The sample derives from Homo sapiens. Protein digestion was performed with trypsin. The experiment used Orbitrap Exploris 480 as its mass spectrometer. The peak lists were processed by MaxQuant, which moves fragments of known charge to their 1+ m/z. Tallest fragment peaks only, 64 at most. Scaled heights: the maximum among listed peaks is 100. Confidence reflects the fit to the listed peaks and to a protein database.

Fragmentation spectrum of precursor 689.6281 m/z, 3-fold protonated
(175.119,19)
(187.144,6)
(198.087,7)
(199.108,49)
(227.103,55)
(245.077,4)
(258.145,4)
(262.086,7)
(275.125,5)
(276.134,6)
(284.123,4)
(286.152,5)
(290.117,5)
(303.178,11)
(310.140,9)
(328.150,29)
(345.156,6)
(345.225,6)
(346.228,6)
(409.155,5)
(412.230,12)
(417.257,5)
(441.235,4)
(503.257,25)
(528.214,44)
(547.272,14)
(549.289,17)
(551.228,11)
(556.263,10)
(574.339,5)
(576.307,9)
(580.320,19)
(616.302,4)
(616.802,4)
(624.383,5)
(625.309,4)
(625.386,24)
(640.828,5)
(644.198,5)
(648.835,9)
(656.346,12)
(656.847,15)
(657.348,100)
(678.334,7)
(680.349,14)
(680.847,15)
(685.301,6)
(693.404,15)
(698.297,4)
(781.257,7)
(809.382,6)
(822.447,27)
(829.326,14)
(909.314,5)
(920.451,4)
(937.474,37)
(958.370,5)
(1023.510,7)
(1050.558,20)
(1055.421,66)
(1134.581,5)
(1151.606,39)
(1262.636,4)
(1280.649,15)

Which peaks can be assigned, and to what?
  258.145 y2-17
  290.117 b3
  409.155 internal-M[Oxidation]NF
  412.230 y3
  528.214 y8(2+)
  549.289 y4
  551.228 b5
  644.198 internal-PEC[Trioxidation]EH
  678.334 y5
  698.297 b6
  781.257 internal-PEC[Trioxidation]EHH
  829.326 y6
  958.370 y7
  1055.421 y8

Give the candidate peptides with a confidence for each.
1) AAM[Oxidation]NFFQSVPEC[Trioxidation]EHHQK [strong, 90%]